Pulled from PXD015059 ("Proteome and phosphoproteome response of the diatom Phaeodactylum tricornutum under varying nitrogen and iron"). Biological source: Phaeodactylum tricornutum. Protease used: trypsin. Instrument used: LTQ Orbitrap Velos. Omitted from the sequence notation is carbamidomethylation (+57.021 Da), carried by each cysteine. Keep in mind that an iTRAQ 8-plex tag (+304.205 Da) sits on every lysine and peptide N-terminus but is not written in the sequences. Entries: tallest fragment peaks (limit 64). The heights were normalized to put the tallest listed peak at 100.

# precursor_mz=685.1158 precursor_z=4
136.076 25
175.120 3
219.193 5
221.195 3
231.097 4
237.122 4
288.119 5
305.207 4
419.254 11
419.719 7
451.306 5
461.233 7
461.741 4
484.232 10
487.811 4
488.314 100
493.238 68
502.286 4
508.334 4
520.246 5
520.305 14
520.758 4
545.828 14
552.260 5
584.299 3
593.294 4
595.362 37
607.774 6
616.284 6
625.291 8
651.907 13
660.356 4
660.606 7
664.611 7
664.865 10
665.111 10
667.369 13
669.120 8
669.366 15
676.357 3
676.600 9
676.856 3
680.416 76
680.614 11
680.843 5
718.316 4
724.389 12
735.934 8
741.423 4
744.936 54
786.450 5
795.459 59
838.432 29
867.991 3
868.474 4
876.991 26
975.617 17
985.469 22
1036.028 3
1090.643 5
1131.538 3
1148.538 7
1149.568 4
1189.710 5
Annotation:
175.12,y1
975.62,y6
488.31,y6^2
1090.64,y7
545.83,y7^2
1189.71,y8
595.36,y8^2
651.91,y9^2
680.42,y10^2
744.94,y11^2
795.46,y12^2
876.99,y13^2
1036.03,y16^2
419.25,b1
520.31,b2
667.37,b3
724.39,b4
838.43,b5
985.47,b6
1148.54,b7
735.93,y11-H2O^2
786.45,y12-H2O^2
867.99,y13-H2O^2
868.47,y13-NH3^2
502.29,b2-H2O
680.61,precursor-H2O^4
231.10,internal TE
288.12,internal TEG
136.08,imm Y
Suggested sequence: NTFGNM[Oxidation]YTEGIVDPAKVTR, secure
Calculated mass: 2736.4366 Da
Error: -0.9 ppm
Explained intensity: 69%
Bonds covered: 14 of 18
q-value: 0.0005
Source protein: Chaperonin GroEL, chloroplastic (groEL, A0T0H6)
Residues: 485-503
Precursor neutral mass: 2736.434 Da